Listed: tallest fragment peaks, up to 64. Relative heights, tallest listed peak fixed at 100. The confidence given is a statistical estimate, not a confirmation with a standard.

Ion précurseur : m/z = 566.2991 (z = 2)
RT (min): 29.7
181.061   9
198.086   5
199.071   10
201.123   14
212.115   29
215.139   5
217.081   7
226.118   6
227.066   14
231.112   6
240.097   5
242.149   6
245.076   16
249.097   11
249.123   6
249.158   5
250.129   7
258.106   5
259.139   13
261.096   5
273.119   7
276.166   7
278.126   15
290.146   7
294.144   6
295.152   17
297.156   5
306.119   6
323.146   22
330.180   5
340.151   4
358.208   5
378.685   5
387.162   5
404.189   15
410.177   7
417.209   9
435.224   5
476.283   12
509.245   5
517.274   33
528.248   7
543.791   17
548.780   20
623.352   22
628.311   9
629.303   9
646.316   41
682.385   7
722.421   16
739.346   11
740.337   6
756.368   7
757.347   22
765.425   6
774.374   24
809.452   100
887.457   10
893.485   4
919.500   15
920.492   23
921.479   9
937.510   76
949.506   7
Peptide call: [Carbamidomethyl]-HQSVFTVTR (favoured); H[Carbamidomethyl]QSVFTVTR (outside chance)
These differ only in where the modification sits.
Fragment ions, taking the likeliest candidate:
| m/z | ion |
|---|---|
| 201.123 | int. TV |
| 231.112 | int. FT-H2O |
| 249.123 | int. FT |
| 259.139 | y2-NH3+ |
| 276.166 | y2+ |
| 295.152 | a2+ |
| 306.119 | b2-NH3+ |
| 323.146 | b2+ |
| 358.208 | y3-NH3+ |
| 410.177 | b3+ |
| 435.224 | int. SVFT |
| 476.283 | y4+ |
| 509.245 | b4+ |
| 623.352 | y5+ |
| 722.421 | y6+ |
| 739.346 | b6-H2O+ |
| 740.337 | b6-NH3+ |
| 809.452 | y7+ |
| 919.500 | y8-H2O+ |
| 920.492 | y8-NH3+ |
| 937.510 | y8+ |

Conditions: Proteolysis: trypsin. Mass spectrometer: Q Exactive. Fragmentation method: HCD.